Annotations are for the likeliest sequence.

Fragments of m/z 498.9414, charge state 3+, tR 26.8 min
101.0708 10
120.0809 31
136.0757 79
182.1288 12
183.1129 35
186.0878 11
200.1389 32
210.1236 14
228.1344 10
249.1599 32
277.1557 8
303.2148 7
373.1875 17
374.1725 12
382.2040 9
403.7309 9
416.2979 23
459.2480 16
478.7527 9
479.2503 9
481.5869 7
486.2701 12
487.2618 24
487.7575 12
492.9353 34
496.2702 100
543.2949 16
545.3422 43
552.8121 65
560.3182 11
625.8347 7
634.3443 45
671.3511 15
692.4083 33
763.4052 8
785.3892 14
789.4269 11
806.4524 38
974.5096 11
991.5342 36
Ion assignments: 303.2148 = y2+ +RK, 416.2979 = y3+ +L, 545.3422 = y4+ +E, 692.4083 = y5+ +F, 806.4524 = y6+ +N, 403.7309 = y6++, 991.5342 = y8+ +GQ, 496.2702 = y8++, 552.8121 = y9++ +L, 634.3443 = y10++ +Y, 228.1344 = b2+ +QV, 789.4269 = y6-NH3+, 459.2480 = y7-NH3++, 974.5096 = y8-NH3+, 487.7575 = y8-NH3++, 625.8347 = y10-NH3++, 210.1236 = b2-H2O+, 373.1875 = b3-H2O+, 374.1725 = b3-NH3+, 486.2701 = b4-H2O+, 543.2949 = b5-H2O+, 671.3511 = b6-H2O+, 785.3892 = b7-H2O+, 101.0708 = a1+, 200.1389 = a2+, 492.9353 = parent-H2O+++, 186.0878 = int(GQ), 249.1599 = int(YL-CO), 277.1557 = int(YL), 120.0809 = imm. F, 136.0757 = imm. Y
Match: QVYLGQNFELRK (confidence 0.99)
Molecular formula: C68H107N19O19 | Theoretical neutral mass: 1493.7991 Da | Precursor mass error: +2.2 ppm | Bonds covered: 8 of 11 | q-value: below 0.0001 | From protein: Fe(3+)-transporting ATPase (Celly_0034, F0RFC7) | Location: 233-244

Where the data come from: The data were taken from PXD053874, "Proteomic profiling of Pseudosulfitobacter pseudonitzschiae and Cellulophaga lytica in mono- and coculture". Species in the dataset: Cellulophaga lytica and Pseudosulfitobacter pseudonitzschiae. The sample: material: cells from agar colonies; medium: RMAR agar (1.2% agar). Proteins were subjected to digestion with trypsin. Peptides were fragmented with HCD and the spectra were recorded on Orbitrap Exploris 480.